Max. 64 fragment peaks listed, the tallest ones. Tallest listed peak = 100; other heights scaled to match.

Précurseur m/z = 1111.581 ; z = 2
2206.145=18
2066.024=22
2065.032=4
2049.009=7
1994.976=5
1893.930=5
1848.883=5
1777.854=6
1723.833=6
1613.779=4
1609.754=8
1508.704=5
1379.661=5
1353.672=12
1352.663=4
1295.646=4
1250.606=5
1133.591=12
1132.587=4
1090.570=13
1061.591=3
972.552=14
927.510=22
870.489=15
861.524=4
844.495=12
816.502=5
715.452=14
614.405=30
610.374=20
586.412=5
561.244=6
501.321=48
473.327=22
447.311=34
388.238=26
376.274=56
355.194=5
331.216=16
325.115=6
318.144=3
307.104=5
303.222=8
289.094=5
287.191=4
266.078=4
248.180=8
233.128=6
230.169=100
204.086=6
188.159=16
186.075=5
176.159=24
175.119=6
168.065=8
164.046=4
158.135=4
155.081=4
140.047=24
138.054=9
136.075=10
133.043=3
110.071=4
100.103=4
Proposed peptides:
  [TMT6plex]-TGLLTEQC[Carbamidomethyl]YGPYYAK[TMT6plex] (very high)
Mods: a TMT 6/10/11-plex tag on the N-terminus, carbamidomethylation on C8 and a TMT 6/10/11-plex tag on K15
Monoisotopic mass: 2221.1495 Da
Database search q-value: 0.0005
Measured neutral mass: 2221.147 Da
Order not shown by the fragments: P11-Y12
Fragment ions: 133.04 immonium C(cam), 136.08 immonium Y, 155.08 int(GP), 230.17 whole tag, 289.09 int(QC[Carbamidomethyl]), 303.22 a1, 318.14 int(YGP), 331.22 b1, 376.27 y1, 388.24 b2, 447.31 y2, 473.33 a3, 501.32 b3, 586.41 a4, 610.37 y3, 614.41 b4, 715.45 b5, 816.50 a6, 844.50 b6, 870.49 y5, 927.51 y6, 972.55 b7, 1090.57 y7, 1132.59 b8, 1250.61 y8, 1295.65 b9, 1352.66 b10

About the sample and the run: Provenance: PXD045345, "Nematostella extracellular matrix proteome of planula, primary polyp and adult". Derived from Nematostella vectensis. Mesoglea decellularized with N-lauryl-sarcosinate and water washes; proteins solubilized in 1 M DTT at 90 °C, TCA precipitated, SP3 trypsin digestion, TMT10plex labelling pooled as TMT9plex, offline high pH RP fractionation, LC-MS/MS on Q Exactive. The sample: material: decellularized mesoglea (extracellular matrix). Enzyme used for proteolysis: trypsin. The peptides were measured on Q Exactive.